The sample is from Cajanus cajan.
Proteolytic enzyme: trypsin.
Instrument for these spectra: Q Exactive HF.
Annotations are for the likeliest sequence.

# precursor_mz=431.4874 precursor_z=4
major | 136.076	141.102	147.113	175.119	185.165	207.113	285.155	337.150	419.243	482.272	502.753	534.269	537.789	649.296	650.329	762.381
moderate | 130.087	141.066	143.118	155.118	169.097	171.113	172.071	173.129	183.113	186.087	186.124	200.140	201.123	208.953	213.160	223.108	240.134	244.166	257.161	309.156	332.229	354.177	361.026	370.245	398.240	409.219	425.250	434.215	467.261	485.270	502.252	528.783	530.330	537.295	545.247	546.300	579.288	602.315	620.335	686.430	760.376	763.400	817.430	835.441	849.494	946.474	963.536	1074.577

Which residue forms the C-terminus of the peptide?
The residue is lysine (K).

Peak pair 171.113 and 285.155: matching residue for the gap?
They sit 114.042 apart, and that matches asparagine (N) (residue mass 114.043).

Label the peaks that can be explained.
147.11: y1; 332.23: y2; 530.33: y4; 686.43: y5; 849.49: y6; 425.25: y6^2+; 963.54: y7; 482.27: y7^2+; 546.30: y8^2+; 171.11: b2; 285.16: b3; 398.24: b4; 485.27: b5; 130.09: y1-NH3; 1074.58: y8-NH3; 537.79: y8-NH3^2+; 467.26: b5-H2O; 143.12: a2; 257.16: a3; 370.25: a4; 434.22: int(NYR); 136.08: immonium Y

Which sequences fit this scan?
IGNLSFQNYRPTK(+57.02)K, probability 0.90

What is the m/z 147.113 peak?
The peak at m/z 147.113 comes from y1, that is, the last residue (K), charge 1+.

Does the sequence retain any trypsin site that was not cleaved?
None.

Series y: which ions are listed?
y1, y2, y4, y5, y6, y7 and y8.

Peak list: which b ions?
b2, b3, b4 and b5.